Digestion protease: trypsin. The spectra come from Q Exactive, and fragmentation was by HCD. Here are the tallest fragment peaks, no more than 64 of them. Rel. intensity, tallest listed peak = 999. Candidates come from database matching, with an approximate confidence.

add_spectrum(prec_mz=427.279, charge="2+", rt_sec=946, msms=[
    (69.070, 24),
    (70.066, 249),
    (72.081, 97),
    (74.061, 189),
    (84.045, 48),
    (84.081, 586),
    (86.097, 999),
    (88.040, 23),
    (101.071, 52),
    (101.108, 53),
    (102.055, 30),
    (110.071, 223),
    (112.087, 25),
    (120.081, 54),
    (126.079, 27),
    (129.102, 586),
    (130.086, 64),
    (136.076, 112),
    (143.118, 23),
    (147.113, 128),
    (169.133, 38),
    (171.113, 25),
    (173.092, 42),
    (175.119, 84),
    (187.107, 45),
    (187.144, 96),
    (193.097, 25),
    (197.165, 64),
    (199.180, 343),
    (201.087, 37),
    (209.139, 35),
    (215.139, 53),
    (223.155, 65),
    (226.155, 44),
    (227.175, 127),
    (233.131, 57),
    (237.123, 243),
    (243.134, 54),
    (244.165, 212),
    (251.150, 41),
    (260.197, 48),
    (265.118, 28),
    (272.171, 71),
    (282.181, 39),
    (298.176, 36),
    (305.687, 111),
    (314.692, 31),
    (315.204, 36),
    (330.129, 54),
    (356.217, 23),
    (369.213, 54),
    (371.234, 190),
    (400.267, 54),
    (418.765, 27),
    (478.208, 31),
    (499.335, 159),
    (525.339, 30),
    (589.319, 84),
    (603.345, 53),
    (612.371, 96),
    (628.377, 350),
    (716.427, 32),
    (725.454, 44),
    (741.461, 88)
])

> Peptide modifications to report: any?
No, none to report.

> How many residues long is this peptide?
It contains 8 residues.

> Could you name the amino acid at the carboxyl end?
K, lysine.

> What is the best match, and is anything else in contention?
KISPLAPK
Probability correct: 99%

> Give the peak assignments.
70.07,imm P
84.08,imm K-NH3
86.10,imm L/I
101.11,a1
129.10,y1-H2O
130.09,y1-NH3
147.11,y1
226.16,y2-H2O
244.17,y2
282.18,int(PLA)
298.18,y3-NH3
315.20,y3
369.21,int(SPLA)
418.77,parent-NH3²⁺
525.34,y5
612.37,y6
725.45,y7

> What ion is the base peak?
m/z 86.097: imm L/I, the immonium ion of leucine or isoleucine.

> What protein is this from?
Iron-sulfur cofactor synthesis protein (nifS, B5Y9N1, Coprothermobacter proteolyticus), residues 383 to 390.